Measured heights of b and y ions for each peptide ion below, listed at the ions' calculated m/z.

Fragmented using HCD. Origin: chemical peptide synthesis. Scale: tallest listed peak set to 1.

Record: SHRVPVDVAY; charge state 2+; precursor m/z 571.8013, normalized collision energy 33
```
add_peak(182.081, 0.31) "y1"
add_peak(225.098, 0.05) "b2"
add_peak(253.118, 0.21) "y2"
add_peak(289.164, 0.02) "b5^2+"
add_peak(338.698, 0.05) "b6^2+"
add_peak(381.199, 0.06) "b3"
add_peak(396.212, 1.00) "b7^2+"
add_peak(445.746, 0.49) "b8^2+"
add_peak(480.268, 0.09) "b4"
add_peak(481.264, 0.16) "b9^2+"
add_peak(577.320, 0.01) "b5"
add_peak(663.335, 0.01) "y6"
add_peak(676.389, 0.07) "b6"
add_peak(791.416, 0.95) "b7"
add_peak(890.484, 0.28) "b8"
add_peak(918.504, 0.04) "y8"
add_peak(961.521, 0.18) "b9"
```

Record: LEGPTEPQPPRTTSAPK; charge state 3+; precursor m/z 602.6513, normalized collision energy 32
```
add_peak(147.113, 0.18) "y1"
add_peak(243.134, 0.47) "b2"
add_peak(244.166, 0.32) "y2"
add_peak(300.155, 0.08) "b3"
add_peak(477.772, 0.15) "y9^2+"
add_peak(590.328, 1.00) "y11^2+"
add_peak(654.849, 0.19) "y12^2+"
add_peak(705.373, 0.24) "y13^2+"
add_peak(753.899, 0.18) "y14^2+"
add_peak(782.410, 0.76) "y15^2+"
add_peak(846.931, 0.12) "y16^2+"
add_peak(954.537, 0.17) "y9"
add_peak(1179.648, 0.14) "y11"
```

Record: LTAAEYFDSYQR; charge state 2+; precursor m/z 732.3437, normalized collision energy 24
```
add_peak(175.119, 0.08) "y1"
add_peak(215.139, 0.28) "b2"
add_peak(286.176, 0.13) "b3"
add_peak(303.178, 0.07) "y2"
add_peak(357.213, 0.20) "b4"
add_peak(408.188, 0.01) "y6^2+"
add_peak(466.241, 0.08) "y3"
add_peak(486.256, 0.19) "b5"
add_peak(489.719, 0.03) "y7^2+"
add_peak(553.273, 0.25) "y4"
add_peak(554.241, 0.03) "y8^2+"
add_peak(589.759, 0.04) "y9^2+"
add_peak(625.278, 0.11) "y10^2+"
add_peak(649.319, 0.10) "b6"
add_peak(668.300, 0.39) "y5"
add_peak(675.802, 0.08) "y11^2+"
add_peak(796.388, 0.03) "b7"
add_peak(815.368, 0.76) "y6"
add_peak(911.415, 0.03) "b8"
add_peak(978.432, 1.00) "y7"
add_peak(998.447, 0.01) "b9"
add_peak(1107.474, 0.68) "y8"
add_peak(1161.510, 0.01) "b10"
add_peak(1178.511, 0.48) "y9"
add_peak(1249.548, 0.58) "y10"
add_peak(1289.568, 0.01) "b11"
add_peak(1350.596, 0.08) "y11"
```

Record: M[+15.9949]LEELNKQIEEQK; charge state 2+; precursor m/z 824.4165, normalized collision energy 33
```
add_peak(147.113, 0.44) "y1"
add_peak(261.127, 1.00) "b2"
add_peak(275.171, 0.58) "y2"
add_peak(390.169, 0.84) "b3"
add_peak(404.214, 0.39) "y3"
add_peak(501.750, 0.09) "b8^2+"
add_peak(508.772, 0.03) "y8^2+"
add_peak(519.212, 0.57) "b4"
add_peak(533.257, 0.71) "y4"
add_peak(558.292, 0.02) "b9^2+"
add_peak(565.314, 0.09) "y9^2+"
add_peak(622.813, 0.03) "b10^2+"
add_peak(629.836, 0.18) "y10^2+"
add_peak(632.296, 0.16) "b5"
add_peak(646.341, 0.52) "y5"
add_peak(687.334, 0.03) "b11^2+"
add_peak(694.357, 0.39) "y11^2+"
add_peak(746.339, 0.11) "b6"
add_peak(750.899, 0.21) "y12^2+"
add_peak(774.399, 0.48) "y6"
add_peak(874.434, 0.06) "b7"
add_peak(902.494, 0.47) "y7"
add_peak(1002.492, 0.27) "b8"
add_peak(1016.537, 0.87) "y8"
add_peak(1115.577, 0.18) "b9"
add_peak(1129.621, 0.50) "y9"
add_peak(1244.619, 0.14) "b10"
add_peak(1258.664, 0.57) "y10"
add_peak(1373.662, 0.08) "b11"
add_peak(1387.706, 0.47) "y11"
add_peak(1500.790, 0.08) "y12"
```

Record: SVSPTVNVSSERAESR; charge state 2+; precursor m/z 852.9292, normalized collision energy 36
```
add_peak(175.119, 0.28) "y1"
add_peak(187.108, 0.38) "b2"
add_peak(262.151, 1.00) "y2"
add_peak(274.140, 0.18) "b3"
add_peak(462.231, 0.17) "y4"
add_peak(510.757, 0.05) "y9^2+"
add_peak(617.313, 0.06) "y11^2+"
add_peak(618.332, 0.15) "y5"
add_peak(716.363, 0.73) "y13^2+"
add_peak(759.879, 0.40) "y14^2+"
add_peak(921.438, 0.05) "y8"
add_peak(1134.550, 0.13) "y10"
add_peak(1443.707, 0.21) "b14"
```

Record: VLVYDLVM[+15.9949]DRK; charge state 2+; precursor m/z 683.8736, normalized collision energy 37
```
add_peak(147.113, 0.06) "y1"
add_peak(213.160, 1.00) "b2"
add_peak(303.214, 0.19) "y2"
add_peak(312.228, 0.10) "b3"
add_peak(389.218, 0.02) "y6^2+"
add_peak(418.241, 0.04) "y3"
add_peak(446.731, 0.02) "y7^2+"
add_peak(475.292, 0.01) "b4"
add_peak(528.263, 0.07) "y8^2+"
add_peak(565.276, 0.08) "y4"
add_peak(577.797, 0.03) "y9^2+"
add_peak(590.318, 0.02) "b5"
add_peak(634.339, 0.01) "y10^2+"
add_peak(664.345, 0.11) "y5"
add_peak(777.429, 0.16) "y6"
add_peak(892.456, 0.20) "y7"
add_peak(1055.519, 0.22) "y8"
add_peak(1154.587, 0.10) "y9"
```

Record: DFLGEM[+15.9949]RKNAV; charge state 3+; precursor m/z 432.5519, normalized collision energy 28
```
add_peak(118.086, 0.06) "y1"
add_peak(189.123, 0.01) "y2"
add_peak(216.134, 0.01) "y4^2+"
add_peak(263.103, 0.15) "b2"
add_peak(303.166, 0.01) "y3"
add_peak(367.703, 0.03) "y6^2+"
add_peak(376.187, 0.01) "b3"
add_peak(460.735, 0.59) "y8^2+"
add_peak(517.277, 1.00) "y9^2+"
add_peak(590.811, 0.03) "y10^2+"
add_peak(734.398, 0.01) "y6"
add_peak(920.462, 0.01) "y8"
```

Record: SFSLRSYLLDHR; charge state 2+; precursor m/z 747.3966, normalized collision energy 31
```
add_peak(175.119, 0.14) "y1"
add_peak(235.108, 0.01) "b2"
add_peak(312.178, 1.00) "y2"
add_peak(322.140, 0.01) "b3"
add_peak(427.205, 0.01) "y3"
add_peak(540.289, 0.01) "y4"
add_peak(591.325, 0.02) "b5"
add_peak(653.373, 0.01) "y5"
add_peak(660.341, 0.01) "b11^2+"
add_peak(678.357, 0.01) "b6"
add_peak(816.436, 0.01) "y6"
add_peak(841.420, 0.01) "b7"
add_peak(903.468, 0.03) "y7"
add_peak(954.504, 0.01) "b8"
add_peak(1067.588, 0.01) "b9"
add_peak(1182.615, 0.71) "b10"
add_peak(1319.674, 0.04) "b11"
```

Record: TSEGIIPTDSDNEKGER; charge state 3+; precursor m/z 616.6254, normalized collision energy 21
```
add_peak(175.119, 0.02) "y1"
add_peak(189.087, 0.12) "b2"
add_peak(318.130, 0.05) "b3"
add_peak(375.151, 0.03) "b4"
add_peak(488.235, 0.15) "b5"
add_peak(601.319, 0.11) "b6"
add_peak(624.279, 1.00) "y11^2+"
add_peak(680.821, 0.61) "y12^2+"
add_peak(737.363, 0.10) "y13^2+"
add_peak(765.873, 0.31) "y14^2+"
add_peak(830.395, 0.35) "y15^2+"
add_peak(873.911, 0.02) "y16^2+"
add_peak(1247.550, 0.04) "y11"
```

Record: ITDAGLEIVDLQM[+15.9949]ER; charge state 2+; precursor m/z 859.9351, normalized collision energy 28
```
add_peak(175.119, 0.10) "y1"
add_peak(215.139, 0.23) "b2"
add_peak(304.162, 0.07) "y2"
add_peak(330.166, 0.39) "b3"
add_peak(401.203, 0.15) "b4"
add_peak(451.197, 0.20) "y3"
add_peak(453.721, 0.01) "y7^2+"
add_peak(458.225, 0.58) "b5"
add_peak(510.263, 0.02) "y8^2+"
add_peak(571.309, 0.28) "b6"
add_peak(574.784, 0.01) "y9^2+"
add_peak(579.255, 0.30) "y4"
add_peak(631.326, 0.01) "y10^2+"
add_peak(659.837, 0.01) "y11^2+"
add_peak(692.340, 0.37) "y5"
add_peak(695.356, 0.02) "y12^2+"
add_peak(700.351, 0.46) "b7"
add_peak(752.869, 0.02) "y13^2+"
add_peak(803.393, 0.02) "y14^2+"
add_peak(807.367, 0.79) "y6"
add_peak(813.435, 0.17) "b8"
add_peak(906.435, 1.00) "y7"
add_peak(912.504, 0.05) "b9"
add_peak(1019.519, 0.73) "y8"
add_peak(1027.531, 0.04) "b10"
add_peak(1140.615, 0.01) "b11"
add_peak(1148.562, 0.84) "y9"
add_peak(1261.646, 0.20) "y10"
add_peak(1268.673, 0.01) "b12"
add_peak(1318.667, 0.40) "y11"
add_peak(1389.704, 0.10) "y12"
add_peak(1504.731, 0.13) "y13"
add_peak(1605.779, 0.03) "y14"
```

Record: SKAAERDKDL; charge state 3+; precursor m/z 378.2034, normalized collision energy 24
```
add_peak(132.102, 0.06) "y1"
add_peak(216.134, 0.08) "b2"
add_peak(247.129, 0.04) "y2"
add_peak(287.171, 0.01) "b3"
add_peak(323.680, 0.01) "y5^2+"
add_peak(423.719, 0.07) "y7^2+"
add_peak(443.741, 0.04) "b8^2+"
add_peak(459.238, 1.00) "y8^2+"
add_peak(490.251, 0.01) "y4"
add_peak(501.254, 0.11) "b9^2+"
add_peak(523.285, 0.07) "y9^2+"
add_peak(775.394, 0.02) "y6"
add_peak(917.469, 0.02) "y8"
```

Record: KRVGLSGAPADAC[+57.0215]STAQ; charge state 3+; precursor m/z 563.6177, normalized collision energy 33
```
add_peak(147.076, 1.00) "y1"
add_peak(218.114, 0.29) "y2"
add_peak(277.692, 0.01) "b5^2+"
add_peak(285.203, 0.01) "b2"
add_peak(319.161, 0.02) "y3"
add_peak(321.208, 0.01) "b6^2+"
add_peak(349.719, 0.01) "b7^2+"
add_peak(385.238, 0.08) "b8^2+"
add_peak(406.193, 0.01) "y4"
add_peak(433.764, 0.03) "b9^2+"
add_peak(469.283, 0.05) "b10^2+"
add_peak(526.796, 0.33) "b11^2+"
add_peak(554.377, 0.01) "b5"
add_peak(562.315, 0.30) "b12^2+"
add_peak(642.330, 0.13) "b13^2+"
add_peak(685.846, 0.05) "b14^2+"
add_peak(698.431, 0.02) "b7"
add_peak(736.370, 0.06) "b15^2+"
add_peak(769.468, 0.17) "b8"
add_peak(771.888, 0.07) "b16^2+"
add_peak(937.558, 0.01) "b10"
add_peak(1052.585, 0.04) "b11"
add_peak(1123.622, 0.04) "b12"
```

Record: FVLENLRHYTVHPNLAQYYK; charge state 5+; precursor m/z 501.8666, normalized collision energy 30
```
add_peak(147.113, 0.75) "y1"
add_peak(237.123, 0.06) "y3^2+"
add_peak(247.144, 0.63) "b2"
add_peak(310.176, 0.62) "y2"
add_peak(360.228, 0.05) "b3"
add_peak(473.239, 0.56) "y3"
add_peak(498.761, 1.00) "y8^2+"
add_peak(503.937, 0.06) "b12^3+"
add_peak(505.283, 0.12) "b8^2+"
add_peak(567.291, 0.12) "y9^2+"
add_peak(574.302, 0.80) "b14^3+"
add_peak(586.814, 0.10) "b9^2+"
add_peak(597.309, 0.13) "y14^3+"
add_peak(601.298, 0.36) "y4"
add_peak(603.314, 0.28) "b5"
add_peak(611.997, 0.26) "b15^3+"
add_peak(635.676, 0.12) "b16^3+"
add_peak(637.338, 0.15) "b10^2+"
add_peak(667.349, 0.25) "y11^2+"
add_peak(672.335, 0.43) "y5"
add_peak(673.018, 0.46) "y16^3+"
add_peak(686.872, 0.10) "b11^2+"
add_peak(716.032, 0.88) "y17^3+"
add_peak(753.727, 0.42) "y18^3+"
add_peak(755.402, 0.19) "b12^2+"
add_peak(785.419, 0.23) "y6"
add_peak(860.950, 0.09) "b14^2+"
add_peak(899.462, 0.20) "y7"
add_peak(953.010, 0.10) "b16^2+"
add_peak(996.515, 0.31) "y8"
```

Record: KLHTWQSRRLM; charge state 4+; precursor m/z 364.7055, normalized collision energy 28
```
add_peak(359.859, 0.27) "y8^3+"
add_peak(379.245, 0.12) "b3"
add_peak(395.721, 0.73) "y6^2+"
add_peak(405.545, 0.47) "y9^3+"
add_peak(443.240, 0.68) "y10^3+"
add_peak(488.761, 0.97) "y7^2+"
add_peak(519.286, 0.10) "b8^2+"
add_peak(539.285, 1.00) "y8^2+"
add_peak(607.814, 0.10) "y9^2+"
```